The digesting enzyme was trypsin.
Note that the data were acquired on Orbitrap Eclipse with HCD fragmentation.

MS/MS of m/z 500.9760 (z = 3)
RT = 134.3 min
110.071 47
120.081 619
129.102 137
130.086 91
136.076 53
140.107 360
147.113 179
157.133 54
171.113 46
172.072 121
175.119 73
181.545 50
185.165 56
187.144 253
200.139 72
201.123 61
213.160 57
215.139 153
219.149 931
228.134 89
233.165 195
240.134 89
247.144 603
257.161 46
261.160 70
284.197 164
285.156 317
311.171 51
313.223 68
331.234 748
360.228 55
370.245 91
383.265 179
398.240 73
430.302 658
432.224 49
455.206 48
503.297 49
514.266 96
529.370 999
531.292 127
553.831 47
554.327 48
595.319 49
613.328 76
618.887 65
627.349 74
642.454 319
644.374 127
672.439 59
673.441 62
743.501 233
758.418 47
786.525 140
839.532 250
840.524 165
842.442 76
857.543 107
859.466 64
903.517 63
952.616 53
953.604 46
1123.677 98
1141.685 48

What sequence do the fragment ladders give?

The 3+ precursor at m/z 500.9760 corresponds to a neutral mass of 1499.906 Da.

y ladder from the C-terminus, baseline water + proton = 19.018:
y1 147.113: +128.095 = K
y? 331.234: +184.121 = tentatively A + L/I, order unknown
y? 430.302: +99.068 = V
y? 529.370: +99.068 = V
y? 642.454: +113.084 = L/I
y? 743.501: +101.047 = T
y? 857.543: +114.042 = N
y? 1141.685: +284.142 = tentatively F + H, or Q + R, order unknown
How far from the last y ion to MH+? 359.23 = a gap, left open

The b ladder begins at 1.007 (a proton) and is read from the N-terminus:
b2 247.144: +246.137 = tentatively F + V, order unknown
b3 360.228: +113.084 = L/I
b5 531.292: +171.064 = tentatively G + N, order unknown
b6 644.374: +113.082 = L/I
b7 758.418: +114.044 = N
b8 859.466: +101.048 = T

The steps fix <gap 246.137>L<gap 171.064>LNTLVV<gap 184.121>K, where a mass stands for residues that they leave open. I and L are not distinguished.

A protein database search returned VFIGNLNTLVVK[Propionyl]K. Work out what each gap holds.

246.137: VF, 246.137 by calculation
171.064: GN, 171.064 by calculation
184.121: K[Propionyl], 184.121 by calculation
The peptide's calculated mass is 1499.908 Da.

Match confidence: 0.90
Annotated peaks: imm. F at 120.081, y1-H2O at 129.102, y1-NH3 at 130.086, y1 at 147.113, internal IG at 171.113, internal GN at 172.072, internal LV-CO at 185.165, internal TL-CO at 187.144, internal NL-CO at 200.139, internal LV at 213.160, internal TL at 215.139, a2 at 219.149, internal NL at 228.134, internal FI-CO at 233.165, b2 at 247.144, internal FI at 261.160, internal VK[Propionyl] at 284.197, internal IGN at 285.156, y2-H2O at 313.223, y2 at 331.234, b3 at 360.228, internal VVK[Propionyl] at 383.265, internal IGNL at 398.240, y3 at 430.302, internal FIGN at 432.224, a5 at 503.297, b5-NH3 at 514.266, y4 at 529.370, b5 at 531.292, y11-H2O^2 at 618.887, b6-NH3 at 627.349, y5 at 642.454, b6 at 644.374, y6 at 743.501, b7 at 758.418, y7-H2O at 839.532, y7-NH3 at 840.524, b8-NH3 at 842.442, y7 at 857.543, b8 at 859.466, y8-H2O at 952.616, y8-NH3 at 953.604, y10-H2O at 1123.677, y10 at 1141.685